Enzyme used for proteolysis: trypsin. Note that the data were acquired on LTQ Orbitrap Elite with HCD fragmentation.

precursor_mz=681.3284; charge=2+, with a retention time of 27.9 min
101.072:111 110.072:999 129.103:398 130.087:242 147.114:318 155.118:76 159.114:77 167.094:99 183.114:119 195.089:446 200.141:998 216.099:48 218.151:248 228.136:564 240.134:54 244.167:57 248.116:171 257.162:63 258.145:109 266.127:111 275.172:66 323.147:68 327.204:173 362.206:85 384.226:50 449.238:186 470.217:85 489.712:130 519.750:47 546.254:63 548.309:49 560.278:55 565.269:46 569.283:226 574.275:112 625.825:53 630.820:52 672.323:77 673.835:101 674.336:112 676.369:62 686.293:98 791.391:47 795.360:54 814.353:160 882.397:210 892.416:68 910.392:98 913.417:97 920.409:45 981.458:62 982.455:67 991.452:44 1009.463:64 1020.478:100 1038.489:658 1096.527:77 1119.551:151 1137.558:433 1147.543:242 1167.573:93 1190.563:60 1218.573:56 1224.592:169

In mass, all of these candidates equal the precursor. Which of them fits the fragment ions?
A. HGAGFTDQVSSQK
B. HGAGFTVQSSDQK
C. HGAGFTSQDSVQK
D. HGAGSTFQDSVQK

It is A, HGAGFTDQVSSQK. Count the b and y ions that match: 17 for A, 10 for B, 10 for C and 8 for D.

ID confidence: confident, 99%
Assignments:
110.072	imm H
195.089	b2
129.103	y1-H2O
147.114	y1
130.087	y1-NH3
449.238	y4
248.116	b3-H2O
1224.592	y12
814.353	b8
266.127	b3
101.072	imm Q
258.145	y2-NH3
167.094	a2
686.293	b7
913.417	b9
1167.573	y11
470.217	b5
362.206	y3
1096.527	y10
672.323	precursor-H2O++
323.147	b4
275.172	y2
257.162	y2-H2O
676.369	y6
548.309	y5
791.391	y7